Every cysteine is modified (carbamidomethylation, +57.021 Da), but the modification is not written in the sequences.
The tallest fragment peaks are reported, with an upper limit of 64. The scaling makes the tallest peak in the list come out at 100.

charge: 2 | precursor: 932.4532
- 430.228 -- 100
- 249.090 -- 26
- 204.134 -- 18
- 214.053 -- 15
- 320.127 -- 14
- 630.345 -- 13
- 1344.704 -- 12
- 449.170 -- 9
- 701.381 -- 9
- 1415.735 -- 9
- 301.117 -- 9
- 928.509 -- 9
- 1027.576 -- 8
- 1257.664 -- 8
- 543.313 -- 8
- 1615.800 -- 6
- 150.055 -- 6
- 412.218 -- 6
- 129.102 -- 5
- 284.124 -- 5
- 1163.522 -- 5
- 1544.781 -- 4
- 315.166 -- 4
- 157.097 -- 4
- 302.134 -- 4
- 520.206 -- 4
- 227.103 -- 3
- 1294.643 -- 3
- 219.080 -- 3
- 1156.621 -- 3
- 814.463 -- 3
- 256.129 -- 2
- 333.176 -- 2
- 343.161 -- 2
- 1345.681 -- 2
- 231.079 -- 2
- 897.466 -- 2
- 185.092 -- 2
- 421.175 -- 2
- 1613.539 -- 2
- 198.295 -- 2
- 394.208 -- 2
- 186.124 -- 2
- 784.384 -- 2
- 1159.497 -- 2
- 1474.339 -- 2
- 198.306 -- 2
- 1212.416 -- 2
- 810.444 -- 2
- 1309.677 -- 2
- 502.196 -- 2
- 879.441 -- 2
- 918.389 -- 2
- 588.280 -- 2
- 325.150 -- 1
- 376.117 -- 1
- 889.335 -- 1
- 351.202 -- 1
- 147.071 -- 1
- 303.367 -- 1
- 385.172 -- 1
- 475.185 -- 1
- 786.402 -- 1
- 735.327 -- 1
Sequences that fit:
1. TM(+15.99)AEASTEVNLASIPEGK (99%)
Molecular formula: C77H130N20O31S
Theoretical neutral mass: 1862.8932 Da
Precursor mass error: -0.7 ppm
Intensity explained: 79%
Species: Schistosoma mansoni
Neutral mass: 1862.892 Da
Residues whose order the peaks leave open: T1-M2, G17-K18
Assigned peaks:
| m/z | ion |
|---|---|
| 204.13 | y2 |
| 333.18 | y3 |
| 430.23 | y4 |
| 543.31 | y5 |
| 630.35 | y6 |
| 701.38 | y7 |
| 814.46 | y8 |
| 928.51 | y9 |
| 1027.58 | y10 |
| 1156.62 | y11 |
| 1257.66 | y12 |
| 1344.70 | y13 |
| 1415.74 | y14 |
| 1544.78 | y15 |
| 249.09 | b2 |
| 320.13 | b3 |
| 449.17 | b4 |
| 520.21 | b5 |
| 1163.52 | b11 |
| 129.10 | y1-18 |
| 186.12 | y2-18 |
| 315.17 | y3-18 |
| 412.22 | y4-18 |
| 185.09 | b2-64 |
| 231.08 | b2-18 |
| 256.13 | b3-64 |
| 385.17 | b4-64 |
| 502.20 | b5-18 |
| 918.39 | b9-18 |
| 421.18 | a4 |
| 219.08 | internal M(+15.99)A |
| 227.10 | internal PE |
| 284.12 | internal PEG |
| 325.15 | internal EVN-18 |
| 343.16 | internal EVN |

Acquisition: Sample: Schistosoma mansoni. Sample conditions: material: esophageal fragment of adult worm; time: adult, 45 days after mouse infection. Peptides were generated by digestion with trypsin. MS/MS acquired on Q Exactive HF.